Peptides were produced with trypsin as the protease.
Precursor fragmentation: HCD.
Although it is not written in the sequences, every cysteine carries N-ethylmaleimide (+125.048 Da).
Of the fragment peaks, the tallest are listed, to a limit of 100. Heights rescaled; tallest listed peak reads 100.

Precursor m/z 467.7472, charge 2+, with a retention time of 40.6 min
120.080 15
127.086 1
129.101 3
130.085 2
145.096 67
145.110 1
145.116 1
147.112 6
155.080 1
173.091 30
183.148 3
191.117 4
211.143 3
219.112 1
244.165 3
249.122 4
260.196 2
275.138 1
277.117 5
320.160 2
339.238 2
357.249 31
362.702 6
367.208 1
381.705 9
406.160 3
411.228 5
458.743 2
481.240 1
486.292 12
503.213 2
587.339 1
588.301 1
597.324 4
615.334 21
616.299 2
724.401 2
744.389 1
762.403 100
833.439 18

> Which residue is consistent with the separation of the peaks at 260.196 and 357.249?
Between the peaks lies a gap of 97.053, matching proline (P), for which the residue mass is 97.053.

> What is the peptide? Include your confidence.
TAFEEPLK (99%)

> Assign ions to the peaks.
762.403  y6+
145.096  a2+
357.249  y3+
173.091  b2+
615.334  y5+
833.439  y7+
120.080  F immonium
486.292  y4+
381.705  y6++
147.112  y1+
277.117  FE internal
249.122  FE-CO internal
597.324  y5-H2O+
191.117  AF-CO internal
183.148  PL-CO internal
211.143  PL internal
129.101  y1-H2O+
406.160  FEE internal
458.743  precursor-H2O++
260.196  y2+
130.085  y1-NH3+
320.160  b3+
339.238  y3-H2O+
503.213  FEEP internal
219.112  AF internal
744.389  y6-H2O+
155.080  b2-H2O+